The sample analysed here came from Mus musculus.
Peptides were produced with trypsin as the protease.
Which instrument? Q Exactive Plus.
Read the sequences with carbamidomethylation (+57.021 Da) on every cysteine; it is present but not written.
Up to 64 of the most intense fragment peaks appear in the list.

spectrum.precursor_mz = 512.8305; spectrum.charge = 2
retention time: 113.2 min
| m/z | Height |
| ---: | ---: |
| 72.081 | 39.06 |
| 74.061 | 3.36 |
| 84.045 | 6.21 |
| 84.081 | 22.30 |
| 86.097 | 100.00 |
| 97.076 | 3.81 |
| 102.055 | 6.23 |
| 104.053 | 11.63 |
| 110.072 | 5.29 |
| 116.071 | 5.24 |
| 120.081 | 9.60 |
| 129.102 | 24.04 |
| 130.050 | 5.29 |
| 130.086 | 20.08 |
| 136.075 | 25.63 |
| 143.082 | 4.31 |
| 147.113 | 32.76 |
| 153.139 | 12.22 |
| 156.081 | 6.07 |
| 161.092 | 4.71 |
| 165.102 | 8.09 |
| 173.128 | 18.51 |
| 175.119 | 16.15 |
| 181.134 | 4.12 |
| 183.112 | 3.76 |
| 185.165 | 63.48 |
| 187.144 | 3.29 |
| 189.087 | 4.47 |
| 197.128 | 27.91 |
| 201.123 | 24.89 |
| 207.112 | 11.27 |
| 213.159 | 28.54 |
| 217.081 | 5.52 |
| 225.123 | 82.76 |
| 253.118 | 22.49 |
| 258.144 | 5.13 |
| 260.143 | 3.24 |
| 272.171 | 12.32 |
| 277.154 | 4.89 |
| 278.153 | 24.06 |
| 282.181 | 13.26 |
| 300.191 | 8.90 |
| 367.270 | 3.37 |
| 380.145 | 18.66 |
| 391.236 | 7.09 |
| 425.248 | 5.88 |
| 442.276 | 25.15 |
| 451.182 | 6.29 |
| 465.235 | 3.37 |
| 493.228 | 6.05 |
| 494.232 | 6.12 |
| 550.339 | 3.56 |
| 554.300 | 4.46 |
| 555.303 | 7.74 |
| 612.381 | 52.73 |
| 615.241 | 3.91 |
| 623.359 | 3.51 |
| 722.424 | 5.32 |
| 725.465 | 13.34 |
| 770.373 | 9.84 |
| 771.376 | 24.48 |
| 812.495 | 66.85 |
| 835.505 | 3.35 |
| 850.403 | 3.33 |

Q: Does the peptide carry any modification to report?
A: No, none to report.

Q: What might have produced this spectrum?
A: VLSIGLPVAR
Assignment confidence: confident
Alternatives: n/a

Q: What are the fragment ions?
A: imm(V) at 72.081; imm(L/I) at 86.097; int(LS-CO) at 173.128; y1+ at 175.119; int(LS-H2O) at 183.112; a2+ at 185.165; int(PV) at 197.128; int(LS) at 201.123; b2+ at 213.159; int(SIG) at 258.144; b3-H2O+ at 282.181; b3+ at 300.191; y4-NH3+ at 425.248; y4+ at 442.276; y6+ at 612.381; y7+ at 725.465; y8+ at 812.495